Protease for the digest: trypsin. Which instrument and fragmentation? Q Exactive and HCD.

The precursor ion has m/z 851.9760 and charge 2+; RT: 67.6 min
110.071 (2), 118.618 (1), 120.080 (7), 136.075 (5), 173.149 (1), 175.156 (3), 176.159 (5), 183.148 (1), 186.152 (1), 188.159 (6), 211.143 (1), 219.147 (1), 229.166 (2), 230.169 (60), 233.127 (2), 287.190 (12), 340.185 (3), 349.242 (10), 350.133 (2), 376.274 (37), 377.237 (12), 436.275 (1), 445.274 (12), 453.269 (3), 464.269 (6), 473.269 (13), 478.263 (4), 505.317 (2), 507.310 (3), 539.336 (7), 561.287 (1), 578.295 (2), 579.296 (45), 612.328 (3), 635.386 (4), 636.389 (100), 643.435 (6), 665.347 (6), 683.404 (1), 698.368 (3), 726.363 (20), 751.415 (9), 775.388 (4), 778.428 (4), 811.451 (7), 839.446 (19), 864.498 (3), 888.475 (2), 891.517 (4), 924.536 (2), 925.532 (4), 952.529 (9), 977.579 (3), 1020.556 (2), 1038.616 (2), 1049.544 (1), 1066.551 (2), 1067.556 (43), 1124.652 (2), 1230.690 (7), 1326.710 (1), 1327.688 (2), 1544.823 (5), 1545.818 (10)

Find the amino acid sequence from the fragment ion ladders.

At charge 2+, a precursor m/z of 851.9760 gives a neutral mass of 1701.937 Da.

y series | from C-terminus | start H2O + H+ (19.018):
y1 376.274: +357.256 = K(+229.16)
y2 539.336: +163.062 = Y
y3 636.389: +97.053 = P
y4 751.415: +115.026 = D
y5 864.498: +113.083 = L/I
y6 977.579: +113.081 = L/I
y7 1124.652: +147.073 = F
y9 1326.710: +202.058 = a mass that would fit A + M, or D + S
Delta mass, final y ion to intact peptide (MH+): 376.23 = F with the terminal +229.16

The b series goes from the N-terminus, and its starting value is a proton (1.007):
b1 377.237: +376.230 = F with the terminal +229.16
b2 464.269: +87.032 = S
b3 579.296: +115.027 = D
b4 726.363: +147.067 = F
b5 839.446: +113.083 = L/I
b6 952.529: +113.083 = L/I
b7 1067.556: +115.027 = D
Between the last b ion and the whole peptide (MH+ - H2O): 617.38 = an unassigned stretch

Spectrum assigned to [TMT6plex]-FSDFLLDPYK[TMT6plex] (calc. 1701.938 Da). The ladders do not distinguish L from I.

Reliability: 99%
Matched peaks: 376.274 is y1; 539.336 is y2; 636.389 is y3; 751.415 is y4; 864.498 is y5; 977.579 is y6; 1124.652 is y7; 1326.710 is y9; 377.237 is b1; 464.269 is b2; 579.296 is b3; 726.363 is b4; 839.446 is b5; 952.529 is b6; 1067.556 is b7; 561.287 is b3-H2O; 1049.544 is b7-H2O; 349.242 is a1; 436.275 is a2; 698.368 is a4; 811.451 is a5; 924.536 is a6; 350.133 is internal-SDF; 120.080 is imm F; 136.075 is imm Y; 230.169 is intact tag